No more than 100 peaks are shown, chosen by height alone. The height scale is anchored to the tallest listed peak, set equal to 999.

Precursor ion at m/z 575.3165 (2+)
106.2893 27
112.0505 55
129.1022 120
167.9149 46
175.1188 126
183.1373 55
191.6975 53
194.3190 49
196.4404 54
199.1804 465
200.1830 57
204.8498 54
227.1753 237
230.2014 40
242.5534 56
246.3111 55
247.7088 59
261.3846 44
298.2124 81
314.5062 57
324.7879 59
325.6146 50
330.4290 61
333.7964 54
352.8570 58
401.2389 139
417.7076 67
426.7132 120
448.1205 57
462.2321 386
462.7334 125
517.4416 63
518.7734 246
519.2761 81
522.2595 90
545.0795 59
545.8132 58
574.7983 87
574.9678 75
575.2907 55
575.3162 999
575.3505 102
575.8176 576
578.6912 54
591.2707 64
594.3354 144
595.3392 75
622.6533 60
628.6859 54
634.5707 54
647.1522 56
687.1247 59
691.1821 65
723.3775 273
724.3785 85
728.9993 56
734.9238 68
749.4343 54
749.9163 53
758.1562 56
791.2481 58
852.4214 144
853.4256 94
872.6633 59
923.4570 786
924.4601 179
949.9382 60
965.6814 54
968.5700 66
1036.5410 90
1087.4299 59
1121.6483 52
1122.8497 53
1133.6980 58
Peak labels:
* 175.1188 = y1 +R
* 594.3354 = y4 +QYK
* 723.3775 = y5 +E
* 852.4214 = y6 +E
* 426.7132 = y6(2+)
* 923.4570 = y7 +A
* 462.2321 = y7(2+)
* 1036.5410 = y8 +L
* 518.7734 = y8(2+)
* 227.1753 = b2 +LL
* 298.2124 = b3 +A
* 417.7076 = y6-H2O(2+)
* 199.1804 = a2
* 575.3162 = parent(2+)
* 200.1830 = a2 iso1
* 462.7334 = y7(2+) iso1
* 519.2761 = y8(2+) iso1
* 575.8176 = parent(2+) iso1
* 595.3392 = y4 iso1
* 724.3785 = y5 iso1
* 853.4256 = y6 iso1
* 924.4601 = y7 iso1
ID: LLAEEQYKR (0.99)
Chemical formula: C51H84N14O16 | Intensity explained: 63% | Backbone bonds with an ion: 6 of 8 | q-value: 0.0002 | Order not shown by the fragments: Q6-K8

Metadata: Sample from Chlamydomonas reinhardtii. Proteolysis was carried out with trypsin. Tandem mass spectra were obtained on Orbitrap Fusion.